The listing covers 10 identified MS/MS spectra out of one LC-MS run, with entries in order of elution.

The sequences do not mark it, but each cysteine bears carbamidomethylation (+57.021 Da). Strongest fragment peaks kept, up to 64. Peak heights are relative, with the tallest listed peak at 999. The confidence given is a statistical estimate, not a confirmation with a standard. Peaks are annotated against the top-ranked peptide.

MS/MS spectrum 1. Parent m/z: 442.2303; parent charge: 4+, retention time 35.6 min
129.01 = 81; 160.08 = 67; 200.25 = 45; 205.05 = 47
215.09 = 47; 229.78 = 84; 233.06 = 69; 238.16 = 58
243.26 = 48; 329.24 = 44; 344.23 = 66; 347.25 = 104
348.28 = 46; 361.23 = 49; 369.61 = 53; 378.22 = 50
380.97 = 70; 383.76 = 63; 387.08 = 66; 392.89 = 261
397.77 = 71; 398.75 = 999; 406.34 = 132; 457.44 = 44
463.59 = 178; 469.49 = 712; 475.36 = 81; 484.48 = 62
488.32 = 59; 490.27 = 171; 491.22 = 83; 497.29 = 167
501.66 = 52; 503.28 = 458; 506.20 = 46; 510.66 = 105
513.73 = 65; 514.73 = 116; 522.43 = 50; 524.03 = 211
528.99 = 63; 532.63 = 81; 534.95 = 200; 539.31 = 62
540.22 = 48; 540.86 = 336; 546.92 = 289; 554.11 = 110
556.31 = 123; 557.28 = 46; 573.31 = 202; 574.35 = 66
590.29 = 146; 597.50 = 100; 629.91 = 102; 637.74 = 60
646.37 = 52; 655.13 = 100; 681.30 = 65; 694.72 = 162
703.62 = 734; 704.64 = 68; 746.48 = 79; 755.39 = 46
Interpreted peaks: 347.25 [y3 +AKE], 475.36 [y4 +K], 590.29 [y5 +D], 510.66 [y9²⁺], 554.11 [y10²⁺ +S], 597.50 [y11²⁺ +S], 398.75 [y11³⁺], 655.13 [y12²⁺ +D], 469.49 [y13³⁺ +P], 503.28 [y14³⁺ +T], 546.92 [y15³⁺ +M], 361.23 [b3 +KMT], 229.78 [b4²⁺ +P], 573.31 [b5 +D], 532.63 [b10²⁺], 329.24 [y3-H2O], 344.23 [b3-NH3], 556.31 [b5-NH3], 703.62 [y13²⁺ or y6], 557.28 [b5-NH3+i], 574.35 [b5+i]
Match: KMTPDSSKSTLDKAKE (0.99)
PTMs: none; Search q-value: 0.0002; Protein: Heat shock protein hsp9 (hsp9, P50519); Species: Schizosaccharomyces pombe; Stretches of unproven order: K8-T10, A14-E16

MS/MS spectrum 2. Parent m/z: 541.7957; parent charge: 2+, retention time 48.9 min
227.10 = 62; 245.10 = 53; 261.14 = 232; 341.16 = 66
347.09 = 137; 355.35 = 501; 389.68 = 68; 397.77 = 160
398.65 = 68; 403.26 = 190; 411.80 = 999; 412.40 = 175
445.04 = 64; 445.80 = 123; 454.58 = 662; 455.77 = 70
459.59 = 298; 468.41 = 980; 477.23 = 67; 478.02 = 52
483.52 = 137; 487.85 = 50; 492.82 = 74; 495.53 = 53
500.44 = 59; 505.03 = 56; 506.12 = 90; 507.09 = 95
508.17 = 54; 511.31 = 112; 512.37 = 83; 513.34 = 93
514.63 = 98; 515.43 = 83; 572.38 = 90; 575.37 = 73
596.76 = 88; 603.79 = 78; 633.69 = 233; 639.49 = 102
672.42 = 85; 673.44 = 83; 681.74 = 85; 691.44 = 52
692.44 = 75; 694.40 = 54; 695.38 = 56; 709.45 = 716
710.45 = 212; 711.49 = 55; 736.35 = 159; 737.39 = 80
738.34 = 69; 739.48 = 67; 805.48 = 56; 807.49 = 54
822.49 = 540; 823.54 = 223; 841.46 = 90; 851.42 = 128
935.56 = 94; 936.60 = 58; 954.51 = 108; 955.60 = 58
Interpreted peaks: 261.14 [y2 +LE], 511.31 [y4 +HL], 841.46 [y7 +NSE], 954.51 [y8 +L], 572.38 [b5], 709.45 [b6 +H], 822.49 [b7 +L], 411.80 [b7²⁺], 935.56 [b8 +L], 468.41 [b8²⁺], 691.44 [b6-H2O], 692.44 [b6-NH3], 805.48 [b7-NH3], 355.35 [b6²⁺ or y6-H2O²⁺], 710.45 [b6+i], 823.54 [b7+i], 955.60 [y8+i]
Match: KLNSEHLLE (0.99)
PTMs: none; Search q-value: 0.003; Protein: Serine palmitoyltransferase 2 (lcb2, Q09925); Species: Schizosaccharomyces pombe; Stretches of unproven order: N3-E5

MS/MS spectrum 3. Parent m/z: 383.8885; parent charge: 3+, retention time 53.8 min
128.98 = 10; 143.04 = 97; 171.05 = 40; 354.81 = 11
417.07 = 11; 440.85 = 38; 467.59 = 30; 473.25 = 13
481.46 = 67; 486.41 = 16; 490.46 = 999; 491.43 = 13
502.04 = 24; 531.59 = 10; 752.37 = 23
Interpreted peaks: 752.37 [y6], 440.85 [y7²⁺ +K], 490.46 [y8²⁺ +V], 171.05 [b2 +GI], 502.04 [b9²⁺], 481.46 [y8-H2O²⁺], 143.04 [a2]
Match: GIVKAYKELE (0.90)
PTMs: none; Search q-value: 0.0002; Protein: Probable delta-1-pyrroline-5-carboxylate dehydrogenase (SPBC24C6.04, O74766); Species: Schizosaccharomyces pombe; Stretches of unproven order: G1-I2, A5-L9

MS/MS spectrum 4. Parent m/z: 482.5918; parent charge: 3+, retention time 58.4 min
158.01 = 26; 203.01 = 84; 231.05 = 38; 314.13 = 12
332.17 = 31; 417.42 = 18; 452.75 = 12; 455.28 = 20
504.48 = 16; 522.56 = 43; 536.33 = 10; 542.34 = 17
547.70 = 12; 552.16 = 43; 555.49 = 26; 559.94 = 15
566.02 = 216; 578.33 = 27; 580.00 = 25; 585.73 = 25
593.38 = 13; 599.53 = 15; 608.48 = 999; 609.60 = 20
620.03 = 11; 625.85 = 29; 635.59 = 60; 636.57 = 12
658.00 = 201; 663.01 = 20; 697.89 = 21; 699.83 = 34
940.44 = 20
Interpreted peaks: 580.00 [y10²⁺], 608.48 [y11²⁺ +G], 658.00 [y12²⁺ +V], 231.05 [b2 +MV], 585.73 [b11²⁺], 940.44 [b9-H2O], 203.01 [a2]
Match: MVGGCTRVPIVKE (0.90)
PTMs: only the fixed ones; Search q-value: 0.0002; Protein: Heat shock protein homolog pss1 (pss1, O59838); Species: Schizosaccharomyces pombe; Stretches of unproven order: G4-V11, K12-E13

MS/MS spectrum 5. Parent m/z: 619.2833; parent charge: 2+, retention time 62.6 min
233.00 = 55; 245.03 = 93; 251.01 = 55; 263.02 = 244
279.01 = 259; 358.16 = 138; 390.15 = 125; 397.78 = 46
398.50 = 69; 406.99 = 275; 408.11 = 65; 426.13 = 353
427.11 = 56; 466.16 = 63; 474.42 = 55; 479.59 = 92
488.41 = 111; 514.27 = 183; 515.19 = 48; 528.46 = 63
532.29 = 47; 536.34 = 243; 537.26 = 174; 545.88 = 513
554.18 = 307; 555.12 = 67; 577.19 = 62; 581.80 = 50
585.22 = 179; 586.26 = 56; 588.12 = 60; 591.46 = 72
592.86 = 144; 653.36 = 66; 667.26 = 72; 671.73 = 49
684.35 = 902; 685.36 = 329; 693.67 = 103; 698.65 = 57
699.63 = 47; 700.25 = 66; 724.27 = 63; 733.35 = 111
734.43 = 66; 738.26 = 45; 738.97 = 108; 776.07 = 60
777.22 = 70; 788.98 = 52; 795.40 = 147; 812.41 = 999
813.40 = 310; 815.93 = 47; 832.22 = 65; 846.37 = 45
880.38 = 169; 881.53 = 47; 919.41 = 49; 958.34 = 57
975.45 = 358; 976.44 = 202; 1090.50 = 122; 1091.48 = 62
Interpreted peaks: 263.02 [y2 +DE], 426.13 [y3 +Y], 554.18 [y4 +Q], 653.36 [y5 +V], 724.27 [y6 +A], 880.38 [y7 +R], 358.16 [b3 +NGW], 514.27 [b4 +R], 585.22 [b5 +A], 684.35 [b6 +V], 812.41 [b7 +Q], 975.45 [b8 +Y], 488.41 [b8²⁺], 1090.50 [b9 +D], 545.88 [b9²⁺], 245.03 [y2-H2O], 667.26 [b6-NH3], 795.40 [b7-NH3], 958.34 [b8-NH3], 427.11 [y3+i], 515.19 [b4+i], 555.12 [y4+i], 586.26 [b5+i], 685.36 [b6+i], 813.40 [b7+i], 881.53 [y7+i], 976.44 [b8+i], 1091.48 [b9+i]
Match: NGWRAVQYDE (0.99)
PTMs: none; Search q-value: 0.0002; Protein: PDZ domain-containing protein C23G3.12c (SPAC23G3.12c, Q9P7S1); Species: Schizosaccharomyces pombe; Stretches of unproven order: N1-W3

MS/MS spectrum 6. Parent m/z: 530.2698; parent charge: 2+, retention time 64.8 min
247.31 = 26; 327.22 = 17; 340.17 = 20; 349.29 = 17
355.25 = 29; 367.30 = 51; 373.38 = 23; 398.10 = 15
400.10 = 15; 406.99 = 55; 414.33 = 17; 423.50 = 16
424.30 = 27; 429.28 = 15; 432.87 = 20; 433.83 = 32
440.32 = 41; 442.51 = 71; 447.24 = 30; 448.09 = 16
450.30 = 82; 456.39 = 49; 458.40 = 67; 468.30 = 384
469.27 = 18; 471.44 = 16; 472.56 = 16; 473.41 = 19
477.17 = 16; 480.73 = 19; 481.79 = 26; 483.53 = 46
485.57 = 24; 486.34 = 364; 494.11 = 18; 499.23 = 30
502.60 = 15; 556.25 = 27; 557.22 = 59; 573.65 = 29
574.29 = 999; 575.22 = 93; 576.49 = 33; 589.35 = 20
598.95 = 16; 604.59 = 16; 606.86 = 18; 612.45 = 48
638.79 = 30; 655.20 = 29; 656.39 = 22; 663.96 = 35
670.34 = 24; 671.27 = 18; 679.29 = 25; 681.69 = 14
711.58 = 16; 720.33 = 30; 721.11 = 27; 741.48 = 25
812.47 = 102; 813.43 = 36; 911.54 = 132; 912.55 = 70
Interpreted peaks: 574.29 [y5], 373.38 [b4], 486.34 [b5 +I], 556.25 [y5-H2O], 557.22 [y5-NH3], 670.34 [y6-NH3], 355.25 [b4-H2O], 468.30 [b5-H2O], 469.27 [b5-H2O+i], 575.22 [y5+i]
Match: LATSIPQSNE (0.99)
PTMs: none; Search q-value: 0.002; Protein: Cytoplasmic 60S subunit biogenesis factor SPCC550.15c (SPCC550.15c, O59811); Species: Schizosaccharomyces pombe; Stretches of unproven order: L1-S4, P6-E10

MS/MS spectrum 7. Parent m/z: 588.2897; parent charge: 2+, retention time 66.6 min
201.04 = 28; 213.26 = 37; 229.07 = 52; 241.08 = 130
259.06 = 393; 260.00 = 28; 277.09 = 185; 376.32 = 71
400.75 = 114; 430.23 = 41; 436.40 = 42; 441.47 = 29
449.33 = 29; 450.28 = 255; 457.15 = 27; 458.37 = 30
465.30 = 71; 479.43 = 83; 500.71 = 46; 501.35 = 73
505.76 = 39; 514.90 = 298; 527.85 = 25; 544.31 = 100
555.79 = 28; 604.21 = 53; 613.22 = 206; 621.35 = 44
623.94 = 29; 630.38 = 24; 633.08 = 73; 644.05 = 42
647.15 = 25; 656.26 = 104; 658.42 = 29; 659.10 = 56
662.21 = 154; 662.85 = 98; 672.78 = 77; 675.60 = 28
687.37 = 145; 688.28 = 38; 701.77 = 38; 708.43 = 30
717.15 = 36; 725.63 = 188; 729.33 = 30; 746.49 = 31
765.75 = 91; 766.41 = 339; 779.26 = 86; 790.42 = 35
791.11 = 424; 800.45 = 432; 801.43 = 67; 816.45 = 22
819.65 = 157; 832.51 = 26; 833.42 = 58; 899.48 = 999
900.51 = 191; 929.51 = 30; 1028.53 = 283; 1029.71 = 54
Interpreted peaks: 277.09 [y2 +EE], 376.32 [y3 +V], 604.21 [y5 +DL], 746.49 [y7 +AA], 430.23 [b4], 501.35 [b5 +A], 687.37 [b7 +AD], 800.45 [b8 +L], 400.75 [b8²⁺], 899.48 [b9 +V], 450.28 [b9²⁺], 1028.53 [b10 +E], 514.90 [b10²⁺], 259.06 [y2-H2O], 688.28 [b7+i], 801.43 [b8+i], 900.51 [b9+i], 1029.71 [b10+i]
Match: ARMAAADLVEE (0.99)
PTMs: none; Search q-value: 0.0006; Protein: Putative proline--tRNA ligase C19C7.06 (prs1, O60155); Species: Schizosaccharomyces pombe; Stretches of unproven order: A1-A4

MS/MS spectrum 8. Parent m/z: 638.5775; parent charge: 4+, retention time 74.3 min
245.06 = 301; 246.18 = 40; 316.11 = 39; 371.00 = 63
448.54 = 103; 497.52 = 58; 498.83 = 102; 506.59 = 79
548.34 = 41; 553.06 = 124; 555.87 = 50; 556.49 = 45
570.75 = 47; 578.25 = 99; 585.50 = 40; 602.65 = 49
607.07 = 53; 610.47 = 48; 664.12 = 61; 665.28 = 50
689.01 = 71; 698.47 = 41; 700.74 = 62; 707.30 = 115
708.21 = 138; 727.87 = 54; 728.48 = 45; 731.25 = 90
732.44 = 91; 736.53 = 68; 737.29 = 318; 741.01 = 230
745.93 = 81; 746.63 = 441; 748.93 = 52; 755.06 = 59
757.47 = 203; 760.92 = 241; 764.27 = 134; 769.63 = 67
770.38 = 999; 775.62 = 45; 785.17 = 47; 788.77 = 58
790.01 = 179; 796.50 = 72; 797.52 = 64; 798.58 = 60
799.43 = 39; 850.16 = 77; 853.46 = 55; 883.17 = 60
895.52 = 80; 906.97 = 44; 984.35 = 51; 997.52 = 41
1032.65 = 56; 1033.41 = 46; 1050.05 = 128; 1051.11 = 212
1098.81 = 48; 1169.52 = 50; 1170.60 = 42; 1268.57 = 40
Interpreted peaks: 245.06 [y2 +PE], 316.11 [y3 +A], 984.35 [y8], 707.30 [y12²⁺], 850.16 [y14²⁺ +WV], 770.38 [y19³⁺], 853.46 [b8], 664.12 [b12²⁺], 727.87 [b13²⁺ +K], 1050.05 [b18²⁺]
Match: SGVPRKDIWVTSKLWCNAHAPE (0.99)
PTMs: only the fixed ones; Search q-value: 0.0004; Protein: Uncharacterized oxidoreductase C26F1.07 (SPAC26F1.07, Q10494); Species: Schizosaccharomyces pombe; Stretches of unproven order: S1-V3, P4-I8, W9-V10, T11-S12, W15-A18, P21-E22

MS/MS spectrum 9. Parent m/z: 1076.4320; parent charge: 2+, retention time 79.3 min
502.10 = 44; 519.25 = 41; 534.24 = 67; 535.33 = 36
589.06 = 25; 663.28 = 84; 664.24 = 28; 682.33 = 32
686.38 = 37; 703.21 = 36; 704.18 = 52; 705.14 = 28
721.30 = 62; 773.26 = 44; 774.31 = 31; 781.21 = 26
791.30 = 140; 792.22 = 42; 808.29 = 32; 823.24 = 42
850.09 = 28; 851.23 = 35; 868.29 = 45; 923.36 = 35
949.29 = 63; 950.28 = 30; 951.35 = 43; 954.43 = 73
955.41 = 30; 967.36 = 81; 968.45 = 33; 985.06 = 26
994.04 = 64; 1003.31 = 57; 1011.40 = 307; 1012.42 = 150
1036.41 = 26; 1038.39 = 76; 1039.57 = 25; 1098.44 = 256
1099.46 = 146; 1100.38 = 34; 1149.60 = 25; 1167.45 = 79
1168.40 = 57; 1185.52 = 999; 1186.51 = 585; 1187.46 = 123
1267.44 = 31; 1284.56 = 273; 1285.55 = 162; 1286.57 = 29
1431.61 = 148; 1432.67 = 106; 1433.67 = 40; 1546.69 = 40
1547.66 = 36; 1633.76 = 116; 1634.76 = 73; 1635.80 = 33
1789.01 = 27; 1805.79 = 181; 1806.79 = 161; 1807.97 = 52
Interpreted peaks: 534.24 [y4], 663.28 [y5 +E], 791.30 [y6 +Q], 954.43 [y7 +Y], 1011.40 [y8 +G], 1098.44 [y9 +S], 1185.52 [y10 +S], 1284.56 [y11 +V], 1431.61 [y12 +F], 1546.69 [y13 +D], 1633.76 [y14 +S], 1805.79 [y16 +GD], 519.25 [b4], 721.30 [b6 +SD], 868.29 [b7 +F], 967.36 [b8 +V], 773.26 [y6-H2O], 1167.45 [y10-H2O], 1267.44 [y11-NH3], 502.10 [b4-NH3], 703.21 [b6-H2O], 704.18 [b6-NH3], 851.23 [b7-NH3], 949.29 [b8-H2O], 1036.41 [b9-H2O], 664.24 [y5+i], 705.14 [b6-NH3+i], 792.22 [y6+i], 955.41 [y7+i], 968.45 [b8+i], 1012.42 [y8+i], 1099.46 [y9+i], 1186.51 [y10+i], 1285.55 [y11+i], 1432.67 [y12+i], 1547.66 [y13+i], 1634.76 [y14+i], 1806.79 [y16+i]
Match: WCGDSDFVSSGYQERTEE (0.99)
PTMs: only the fixed ones; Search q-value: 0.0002; Protein: 1,3-beta-glucanosyltransferase gas1 (gas1, Q9P378); Species: Schizosaccharomyces pombe; Stretches of unproven order: W1-C2, G3-D4, R15-E18

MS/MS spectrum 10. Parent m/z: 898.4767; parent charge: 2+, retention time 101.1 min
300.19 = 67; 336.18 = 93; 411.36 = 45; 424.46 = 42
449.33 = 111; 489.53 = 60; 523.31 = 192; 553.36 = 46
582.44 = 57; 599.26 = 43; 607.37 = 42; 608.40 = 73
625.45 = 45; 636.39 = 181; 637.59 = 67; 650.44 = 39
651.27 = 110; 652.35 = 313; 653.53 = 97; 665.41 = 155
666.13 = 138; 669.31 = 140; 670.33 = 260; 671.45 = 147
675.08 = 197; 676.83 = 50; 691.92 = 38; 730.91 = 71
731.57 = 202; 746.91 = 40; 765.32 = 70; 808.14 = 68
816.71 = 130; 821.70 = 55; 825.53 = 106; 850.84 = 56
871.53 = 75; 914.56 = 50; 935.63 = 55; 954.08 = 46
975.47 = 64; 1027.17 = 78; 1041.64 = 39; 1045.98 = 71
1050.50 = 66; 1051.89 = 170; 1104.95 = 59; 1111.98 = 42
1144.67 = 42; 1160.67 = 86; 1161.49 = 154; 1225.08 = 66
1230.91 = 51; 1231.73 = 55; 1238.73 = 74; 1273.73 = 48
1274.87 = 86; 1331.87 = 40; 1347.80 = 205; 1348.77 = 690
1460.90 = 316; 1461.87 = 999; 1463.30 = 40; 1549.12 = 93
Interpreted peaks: 336.18 [y3 +STE], 449.33 [y4 +I], 975.47 [y9], 1160.67 [y11 +GQ], 1273.73 [y12 +L], 523.31 [b5], 636.39 [b6 +L], 821.70 [b8 +GQ], 935.63 [b9 +N], 1050.50 [b10 +D], 1347.80 [b13 +PTV], 1460.90 [b14 +I], 1231.73 [b12-NH3], 608.40 [a6], 665.41 [a7 or b13-H2O²⁺]
Match: (-17.03)-QAKVILGQNDPTVISTE (0.90)
PTMs: cyclisation to pyroglutamate on the N-terminus; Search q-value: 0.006; Protein: N-terminal acetyltransferase A complex subunit nat1 (nat1, O74985); Species: Schizosaccharomyces pombe; Stretches of unproven order: Q1-I5, G7-Q8, P11-V13, S15-E17

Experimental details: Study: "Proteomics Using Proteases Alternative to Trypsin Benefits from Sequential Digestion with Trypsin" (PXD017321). Sampled organism(s): Schizosaccharomyces pombe OY26. Sample details: strain: oy26; material: whole cell lysate; extract: in-gel digest with GluC. The digest was prepared with Glu-C. These are CID spectra acquired on LTQ Orbitrap Elite. Fragment tolerance: 0.5 m/z.